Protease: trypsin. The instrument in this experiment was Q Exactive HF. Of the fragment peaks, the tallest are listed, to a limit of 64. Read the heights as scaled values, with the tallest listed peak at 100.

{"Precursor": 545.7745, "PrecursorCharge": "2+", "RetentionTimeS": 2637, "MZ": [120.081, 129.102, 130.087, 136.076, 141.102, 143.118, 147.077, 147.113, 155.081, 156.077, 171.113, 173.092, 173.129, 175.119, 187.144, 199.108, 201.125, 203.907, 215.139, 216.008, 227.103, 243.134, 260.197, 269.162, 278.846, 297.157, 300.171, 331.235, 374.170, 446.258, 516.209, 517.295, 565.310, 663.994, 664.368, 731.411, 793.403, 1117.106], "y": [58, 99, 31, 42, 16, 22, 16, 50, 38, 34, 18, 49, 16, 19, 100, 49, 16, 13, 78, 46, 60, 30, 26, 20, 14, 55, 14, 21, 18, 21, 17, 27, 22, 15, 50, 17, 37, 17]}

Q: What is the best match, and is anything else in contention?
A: EAPEFADALK
Certainty: secure, 99%
Alternatives: none in contention

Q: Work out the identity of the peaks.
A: 129.102 y_1-H2O, 120.081 imm(F), 147.113 y_1, 664.368 y_6, 173.092 a_2, 793.403 y_7, 130.087 y_1-NH3, 517.295 y_5, 260.197 y_2, 331.235 y_3, 446.258 y_4, 374.170 int PEF

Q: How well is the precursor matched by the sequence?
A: Theory gives m/z 545.7744; the error is then +0.2 ppm.